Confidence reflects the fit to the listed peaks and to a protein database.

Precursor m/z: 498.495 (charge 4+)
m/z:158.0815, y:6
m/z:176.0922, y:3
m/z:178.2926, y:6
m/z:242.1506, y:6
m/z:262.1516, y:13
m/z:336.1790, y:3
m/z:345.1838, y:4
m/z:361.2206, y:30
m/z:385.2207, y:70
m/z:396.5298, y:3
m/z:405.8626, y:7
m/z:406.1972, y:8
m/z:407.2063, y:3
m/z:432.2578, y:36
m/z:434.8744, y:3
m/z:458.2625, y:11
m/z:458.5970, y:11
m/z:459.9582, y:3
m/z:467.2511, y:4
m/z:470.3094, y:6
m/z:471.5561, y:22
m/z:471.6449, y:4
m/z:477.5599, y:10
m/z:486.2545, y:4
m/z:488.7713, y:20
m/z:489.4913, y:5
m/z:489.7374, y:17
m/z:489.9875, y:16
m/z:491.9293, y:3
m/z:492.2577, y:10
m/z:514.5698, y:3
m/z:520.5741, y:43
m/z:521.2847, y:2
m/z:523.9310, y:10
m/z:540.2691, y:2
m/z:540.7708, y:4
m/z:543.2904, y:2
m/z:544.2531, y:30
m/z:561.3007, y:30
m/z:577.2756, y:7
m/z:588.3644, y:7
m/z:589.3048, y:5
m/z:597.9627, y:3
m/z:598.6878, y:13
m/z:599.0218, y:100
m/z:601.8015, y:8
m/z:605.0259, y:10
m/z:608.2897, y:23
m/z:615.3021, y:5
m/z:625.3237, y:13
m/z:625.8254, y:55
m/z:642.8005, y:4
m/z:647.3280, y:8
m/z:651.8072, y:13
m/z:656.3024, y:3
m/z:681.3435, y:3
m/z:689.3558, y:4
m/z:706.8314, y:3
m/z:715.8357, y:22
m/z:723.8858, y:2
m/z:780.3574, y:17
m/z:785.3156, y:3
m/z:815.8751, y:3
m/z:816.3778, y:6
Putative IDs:
1. RAEFYHQPWSQEAVSR (prob. 90%)
Theoretical neutral mass: 1989.9446 Da
Backbone bonds with an ion: 6 of 15
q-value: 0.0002
From protein: SWI/SNF-related matrix-associated actin-dependent regulator of chromatin subfamily D member 3 (Smarcd3, Q6P9Z1)
Position in protein: 446-461
Taxon: Mus musculus
Observed mass: 1989.951 Da
Ion assignments:
262.1516: y2
336.1790: y6-H2O++
345.1838: y6++
361.2206: y3
405.8626: b9+++
406.1972: b9+++ M+1
432.2578: y4
434.8744: b10+++
477.5599: b11+++
520.5741: b12+++
543.2904: y5-H2O
544.2531: b13+++
561.3007: y5
577.2756: b14+++
608.2897: b9++
642.8005: b10-H2O++
651.8072: b10++
689.3558: y6
706.8314: b11-H2O++
715.8357: b11++
780.3574: b12++
815.8751: b13++
816.3778: b13++ M+1

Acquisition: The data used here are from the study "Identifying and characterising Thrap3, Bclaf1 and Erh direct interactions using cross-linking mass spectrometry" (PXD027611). Source species: Mus musculus. Conditions of this sample: strain: mouse embryonic stem cells; material: nuclear extract; treatment: DSSO cross-linking; extract: anti-ARID1A immunoprecipitation, high-pH reversed-phase fractionated. Digestion was done with trypsin. Recorded with CID fragmentation (instrument: Orbitrap Fusion Lumos).